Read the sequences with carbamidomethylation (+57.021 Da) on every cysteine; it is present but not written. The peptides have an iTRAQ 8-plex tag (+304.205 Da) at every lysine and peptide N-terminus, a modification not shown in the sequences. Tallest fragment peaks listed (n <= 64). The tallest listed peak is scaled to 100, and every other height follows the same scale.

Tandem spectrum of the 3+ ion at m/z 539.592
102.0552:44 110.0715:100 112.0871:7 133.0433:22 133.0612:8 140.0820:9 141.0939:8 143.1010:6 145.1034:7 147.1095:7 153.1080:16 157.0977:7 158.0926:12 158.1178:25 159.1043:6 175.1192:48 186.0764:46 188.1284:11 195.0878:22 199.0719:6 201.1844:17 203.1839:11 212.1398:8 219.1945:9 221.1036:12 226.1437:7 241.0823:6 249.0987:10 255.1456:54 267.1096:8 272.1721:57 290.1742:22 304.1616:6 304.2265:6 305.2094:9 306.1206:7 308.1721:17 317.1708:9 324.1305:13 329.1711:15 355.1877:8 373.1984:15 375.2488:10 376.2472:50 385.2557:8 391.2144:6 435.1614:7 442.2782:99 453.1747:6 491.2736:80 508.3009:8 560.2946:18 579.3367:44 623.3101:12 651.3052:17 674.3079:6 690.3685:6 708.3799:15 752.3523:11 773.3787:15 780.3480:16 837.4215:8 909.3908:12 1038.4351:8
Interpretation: ADCEEEHGIPR, probability 99%
Intensity explained: 70%
Bond coverage: 10 of 10
Peaks accounted for:
102.0552 44 imm E
110.0715 100 imm H
112.0871 7 imm R-NH3
133.0433 22 imm C(cam)
133.0612 8 ?
140.0820 9 ?
141.0939 8 ?
143.1010 6 ?
145.1034 7 ?
147.1095 7 ?
153.1080 16 ?
157.0977 7 ?
158.0926 12 y1-NH3
158.1178 25 ?
159.1043 6 ?
175.1192 48 y1
186.0764 46 ?
188.1284 11 ?
195.0878 22 int HG
199.0719 6 ?
201.1844 17 ?
203.1839 11 ?
212.1398 8 ?
219.1945 9 ?
221.1036 12 ?
226.1437 7 ?
241.0823 6 ?
249.0987 10 int EH-H2O
255.1456 54 y2-NH3
267.1096 8 int EH
272.1721 57 y2
290.1742 22 y5 2+
304.1616 6 ?
304.2265 6 ?
305.2094 9 cleaved tag
306.1206 7 int EHG-H2O
308.1721 17 int HGI
317.1708 9 ?
324.1305 13 int EHG
329.1711 15 ?
355.1877 8 ?
373.1984 15 ?
375.2488 10 ?
376.2472 50 b1
385.2557 8 y3
391.2144 6 ?
435.1614 7 ?
442.2782 99 y4
453.1747 6 int EEHG
491.2736 80 b2
508.3009 8 ?
560.2946 18 ?
579.3367 44 y5
623.3101 12 a3
651.3052 17 b3
674.3079 6 ?
690.3685 6 y6-H2O
708.3799 15 y6
752.3523 11 a4
773.3787 15 ?
780.3480 16 b4
837.4215 8 y7
909.3908 12 b5
1038.4351 8 b6

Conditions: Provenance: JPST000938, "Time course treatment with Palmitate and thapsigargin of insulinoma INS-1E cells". The sample was obtained from Rattus rattus. Sample conditions: material: INS-1E insulinoma cells; strain: INS-1E. Digest: trypsin. Mass spectrometer: LTQ Orbitrap Velos. Fragmentation method: HCD.